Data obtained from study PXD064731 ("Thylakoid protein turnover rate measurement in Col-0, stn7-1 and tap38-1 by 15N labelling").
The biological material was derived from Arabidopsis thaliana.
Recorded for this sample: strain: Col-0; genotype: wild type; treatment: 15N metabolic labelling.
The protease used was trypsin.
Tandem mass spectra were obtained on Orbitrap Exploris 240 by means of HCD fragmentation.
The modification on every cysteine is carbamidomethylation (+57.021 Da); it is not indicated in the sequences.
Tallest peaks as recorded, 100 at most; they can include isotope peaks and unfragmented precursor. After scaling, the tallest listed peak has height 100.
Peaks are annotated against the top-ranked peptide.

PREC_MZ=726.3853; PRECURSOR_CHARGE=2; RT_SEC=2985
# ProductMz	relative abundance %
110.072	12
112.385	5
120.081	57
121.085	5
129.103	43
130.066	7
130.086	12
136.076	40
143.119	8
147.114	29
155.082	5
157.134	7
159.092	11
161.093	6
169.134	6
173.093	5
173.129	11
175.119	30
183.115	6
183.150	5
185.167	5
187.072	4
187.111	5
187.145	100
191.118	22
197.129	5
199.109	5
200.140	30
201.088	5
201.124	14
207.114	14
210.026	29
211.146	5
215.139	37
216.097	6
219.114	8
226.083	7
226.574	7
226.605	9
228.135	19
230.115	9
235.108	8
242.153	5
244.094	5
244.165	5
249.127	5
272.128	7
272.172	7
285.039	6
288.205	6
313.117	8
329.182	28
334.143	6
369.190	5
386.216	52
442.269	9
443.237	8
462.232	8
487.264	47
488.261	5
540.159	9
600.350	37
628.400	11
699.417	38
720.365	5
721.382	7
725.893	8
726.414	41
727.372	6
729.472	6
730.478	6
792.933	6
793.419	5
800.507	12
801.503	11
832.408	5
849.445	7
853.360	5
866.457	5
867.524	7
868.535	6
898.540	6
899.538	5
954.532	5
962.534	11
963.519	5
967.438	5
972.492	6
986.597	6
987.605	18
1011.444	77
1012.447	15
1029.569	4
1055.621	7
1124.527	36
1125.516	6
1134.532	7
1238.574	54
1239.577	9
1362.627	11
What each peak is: immonium F 120.081, immonium F iso1 121.085, y1-H2O+ 129.103, y1-NH3+ 130.086, y1+ 147.114, a2+ 191.118, b2+ 219.114, b3+ 334.143, y6+ 721.382, y7-NH3+ 832.408, y7+ 849.445, y8-CH4SO+ 898.540, y8-CH4SO+ iso1 899.538, y8+ 962.534
Top hit: AFDGVLQSNIM[+15.9949]LK
Confidence: 0.90
Modifications: oxidation on M11 | Formula: C64H106N16O20S | Calculated mass: 1450.7490 Da | Precursor mass error: +4.8 ppm